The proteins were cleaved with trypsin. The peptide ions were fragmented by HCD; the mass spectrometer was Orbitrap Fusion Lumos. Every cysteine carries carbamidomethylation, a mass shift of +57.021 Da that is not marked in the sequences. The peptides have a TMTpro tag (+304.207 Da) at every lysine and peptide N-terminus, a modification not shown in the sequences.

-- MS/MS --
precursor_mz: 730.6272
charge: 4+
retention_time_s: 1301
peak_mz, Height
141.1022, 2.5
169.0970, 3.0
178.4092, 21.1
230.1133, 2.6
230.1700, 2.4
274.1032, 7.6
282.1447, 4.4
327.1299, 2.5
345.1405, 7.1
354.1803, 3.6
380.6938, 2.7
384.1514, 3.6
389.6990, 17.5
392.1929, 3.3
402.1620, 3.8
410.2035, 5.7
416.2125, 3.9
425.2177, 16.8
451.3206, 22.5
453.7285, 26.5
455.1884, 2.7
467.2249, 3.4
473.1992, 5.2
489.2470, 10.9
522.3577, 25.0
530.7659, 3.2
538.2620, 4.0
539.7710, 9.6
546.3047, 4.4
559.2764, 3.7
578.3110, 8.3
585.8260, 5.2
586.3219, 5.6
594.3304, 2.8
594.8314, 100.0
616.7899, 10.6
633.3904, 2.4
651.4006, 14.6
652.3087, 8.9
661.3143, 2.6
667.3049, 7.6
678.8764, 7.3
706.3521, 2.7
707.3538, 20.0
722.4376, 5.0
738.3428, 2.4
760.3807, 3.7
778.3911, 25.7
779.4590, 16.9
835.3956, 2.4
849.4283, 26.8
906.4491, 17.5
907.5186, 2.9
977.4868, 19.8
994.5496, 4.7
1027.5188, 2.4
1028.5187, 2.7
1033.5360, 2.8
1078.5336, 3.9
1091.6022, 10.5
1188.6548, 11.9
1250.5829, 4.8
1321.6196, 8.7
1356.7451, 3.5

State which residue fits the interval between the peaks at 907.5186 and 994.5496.
Gap 87.0310: serine (S), residue mass 87.0320.

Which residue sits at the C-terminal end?
K, that is, lysine.

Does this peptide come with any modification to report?
No reportable modification.

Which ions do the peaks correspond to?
{"y1 +K": 451.3206, "y2 +A": 522.3577, "y3 +E": 651.4006, "y4 +A": 722.4376, "y5 +G": 779.4590, "y6 +Q": 907.5186, "y7 +S": 994.5496, "y8 +P": 1091.6022, "y8²⁺": 546.3047, "y9 +P": 1188.6548, "y9²⁺": 594.8314, "y11 +PA": 1356.7451, "y11²⁺": 678.8764, "b3 +GTD": 578.3110, "b4 +E": 707.3538, "b5 +A": 778.3911, "b6 +A": 849.4283, "b7 +G": 906.4491, "b8 +A": 977.4868, "b9 +T": 1078.5336, "b11 +GD": 1250.5829, "b12 +A": 1321.6196, "y3-H2O": 633.3904, "y9-H2O²⁺": 585.8260, "y9-NH3²⁺": 586.3219, "y19-NH3²⁺": 1027.5188, "b5-H2O": 760.3807, "int(PA-CO)": 141.1022, "int(PA)": 169.0970, "int(GAT)": 230.1133, "int(TGD)": 274.1032, "int(PPS)": 282.1447, "int(ATGD)": 345.1405, "int(PPSQ)": 410.2035, "int(PPSQG)": 467.2249, "int(PPSQGA)": 538.2620}

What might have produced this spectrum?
{"GTDEAAGATGDAIEPAPPSQGAEAK": 0.99}

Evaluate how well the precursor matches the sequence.
With a calculated m/z of 730.6261, the error comes to +1.5 ppm.